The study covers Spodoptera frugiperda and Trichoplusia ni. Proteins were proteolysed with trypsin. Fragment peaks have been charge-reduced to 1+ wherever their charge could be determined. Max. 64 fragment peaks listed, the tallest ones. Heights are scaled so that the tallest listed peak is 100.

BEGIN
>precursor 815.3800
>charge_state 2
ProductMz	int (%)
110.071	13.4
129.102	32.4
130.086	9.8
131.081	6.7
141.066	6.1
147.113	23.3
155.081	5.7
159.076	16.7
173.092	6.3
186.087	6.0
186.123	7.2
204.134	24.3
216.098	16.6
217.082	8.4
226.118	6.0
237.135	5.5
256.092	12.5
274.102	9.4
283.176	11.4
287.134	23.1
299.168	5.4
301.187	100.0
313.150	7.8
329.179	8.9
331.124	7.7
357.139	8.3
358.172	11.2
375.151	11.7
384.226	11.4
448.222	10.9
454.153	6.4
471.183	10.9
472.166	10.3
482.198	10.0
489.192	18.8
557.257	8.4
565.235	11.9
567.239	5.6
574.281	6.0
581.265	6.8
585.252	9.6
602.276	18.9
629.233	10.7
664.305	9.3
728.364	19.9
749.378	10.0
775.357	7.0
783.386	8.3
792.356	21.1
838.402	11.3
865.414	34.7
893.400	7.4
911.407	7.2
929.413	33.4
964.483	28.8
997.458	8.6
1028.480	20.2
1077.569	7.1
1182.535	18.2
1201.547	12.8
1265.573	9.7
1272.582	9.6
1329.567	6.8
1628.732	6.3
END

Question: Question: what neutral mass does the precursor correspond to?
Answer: 1628.745 Da [(m/z − 1.00728) × 2].

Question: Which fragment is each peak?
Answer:
mz,ion
147.113,y1
204.134,y2
301.187,y3
448.222,y4
792.356,y7
929.413,y8
1028.480,y9
159.076,b2
274.102,b3
375.151,b4
489.192,b5
602.276,b6
838.402,b8
1182.535,b11
1329.567,b12
129.102,y1-H2O
130.086,y1-NH3
186.123,y2-H2O
283.176,y3-H2O
384.226,y4-CH4SO
865.414,y8-CH4SO
911.407,y8-H2O
964.483,y9-CH4SO
1077.569,y10-CH4SO
141.066,b2-H2O
256.092,b3-H2O
357.139,b4-H2O
471.183,b5-H2O
472.166,b5-NH3
585.252,b6-NH3
1265.573,b12-CH4SO
131.081,a2
574.281,a6
783.386,p-CH4SO 2+
155.081,int(PG)
216.098,int(TN)
217.082,int(DT)
237.135,int(VH)
329.179,int(TNI)
331.124,int(DTN)
482.198,int(HSQE)
110.071,imm. H

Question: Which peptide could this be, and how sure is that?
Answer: ASDTNIVHSQEM[Oxidation]PGK (0.99)

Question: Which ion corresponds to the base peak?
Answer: Peak at m/z 301.187, assigned y3: the last 3 residues (PGK), charge 1+.